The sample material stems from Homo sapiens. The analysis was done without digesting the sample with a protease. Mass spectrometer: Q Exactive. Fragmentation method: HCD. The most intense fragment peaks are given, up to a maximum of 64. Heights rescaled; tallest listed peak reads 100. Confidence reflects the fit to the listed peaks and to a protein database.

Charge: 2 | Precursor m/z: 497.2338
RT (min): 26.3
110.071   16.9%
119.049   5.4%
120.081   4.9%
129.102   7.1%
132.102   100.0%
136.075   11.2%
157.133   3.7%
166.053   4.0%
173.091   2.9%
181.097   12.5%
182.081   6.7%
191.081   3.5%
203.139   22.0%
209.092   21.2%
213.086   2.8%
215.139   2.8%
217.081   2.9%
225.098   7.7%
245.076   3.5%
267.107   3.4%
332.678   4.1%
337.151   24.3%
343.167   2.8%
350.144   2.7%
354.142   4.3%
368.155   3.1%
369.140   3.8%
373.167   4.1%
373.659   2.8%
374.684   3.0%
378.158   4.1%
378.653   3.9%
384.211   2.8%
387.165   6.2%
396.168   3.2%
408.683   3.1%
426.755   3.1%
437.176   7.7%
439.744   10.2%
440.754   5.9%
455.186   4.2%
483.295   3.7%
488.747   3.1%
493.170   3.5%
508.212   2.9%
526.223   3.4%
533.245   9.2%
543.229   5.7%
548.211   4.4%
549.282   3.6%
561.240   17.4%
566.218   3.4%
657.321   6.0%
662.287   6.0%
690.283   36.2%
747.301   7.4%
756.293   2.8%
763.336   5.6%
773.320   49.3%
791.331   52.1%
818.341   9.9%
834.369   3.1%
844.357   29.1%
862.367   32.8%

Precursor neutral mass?
The neutral mass is 992.453 Da, from (m/z − 1.00728) × 2.

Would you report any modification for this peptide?
Yes, cyclisation to pyroglutamate on the N-terminus.

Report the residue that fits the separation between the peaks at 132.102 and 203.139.
The distance between the peaks is 71.037, which fits the residue mass of alanine (A), 71.037.

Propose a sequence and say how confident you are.
(-17.03)-QPQSHETAL
Posterior probability: 0.99
Other candidates: -

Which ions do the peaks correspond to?
- 110.071: Imm-H
- 132.102: y1
- 173.091: int. TA
- 181.097: a2
- 191.081: b2-H2O
- 203.139: y2
- 209.092: b2
- 225.098: int. SH
- 267.107: int. HE
- 337.151: b3
- 350.144: int. HET-H2O
- 354.142: int. SHE
- 368.155: int. HET
- 387.165: b7-H2O++
- 396.168: b7++
- 455.186: int. SHET
- 533.245: a5
- 543.229: b5-H2O
- 561.240: b5
- 657.321: y6
- 662.287: a6
- 690.283: b6
- 763.336: a7
- 773.320: b7-H2O
- 791.331: b7
- 834.369: a8
- 844.357: b8-H2O
- 862.367: b8

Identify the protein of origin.
Poly [ADP-ribose] polymerase tankyrase-1 (TNKS, O95271), residues 518 to 526.

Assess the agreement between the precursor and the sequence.
Theoretical m/z = 497.2354, thus error = -3.3 ppm.

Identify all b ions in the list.
b2, b3, b5, b6, b7 and b8.

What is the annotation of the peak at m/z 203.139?
m/z: 203.139 | Ion: y2 | Description: the last 2 residues (AL), charge 1+